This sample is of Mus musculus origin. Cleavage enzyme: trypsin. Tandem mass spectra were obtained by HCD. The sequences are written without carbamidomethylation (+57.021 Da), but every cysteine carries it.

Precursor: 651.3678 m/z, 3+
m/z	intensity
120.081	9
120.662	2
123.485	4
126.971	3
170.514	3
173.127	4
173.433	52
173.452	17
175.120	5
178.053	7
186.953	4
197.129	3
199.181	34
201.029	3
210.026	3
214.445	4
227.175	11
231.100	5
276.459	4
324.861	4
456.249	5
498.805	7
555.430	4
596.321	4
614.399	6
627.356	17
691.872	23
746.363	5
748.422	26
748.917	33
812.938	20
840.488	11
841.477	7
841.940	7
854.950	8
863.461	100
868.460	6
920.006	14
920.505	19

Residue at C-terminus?
The residue is arginine (R).

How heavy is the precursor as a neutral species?
The neutral mass is 1951.082 Da, from (m/z − 1.00728) × 3.

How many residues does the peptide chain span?
16 residues long.

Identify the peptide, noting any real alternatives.
LLTELEQERPEVVLQR
Posterior probability: 99%

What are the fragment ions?
863.461 y(14)^2, 199.181 a(2), 748.917 y(12)^2 M+1, 748.422 y(12)^2, 691.872 y(11)^2, 812.938 y(13)^2, 920.505 y(15)^2 M+1, 627.356 y(10)^2, 920.006 y(15)^2, 227.175 b(2), 840.488 y(7), 854.950 y(14)-17^2, 498.805 y(8)^2, 614.399 y(5), 175.120 y(1), 231.100 int TE, 596.321 b(10)-18^2

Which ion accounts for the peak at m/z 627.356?
The identity of the m/z 627.356 peak is y(10)^2: the last 10 residues (QERPEVVLQR), charge 2+.

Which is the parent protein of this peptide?
Pleckstrin homology domain containing, family G (with RhoGef domain) member 4 (Plekhg4, A0A1L1SU27), residues 603 to 618 (shared; other genes: 1).

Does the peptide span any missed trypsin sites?
None present.

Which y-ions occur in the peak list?
y1, y5, y7, y8, y10, y11, y12, y13, y14 and y15.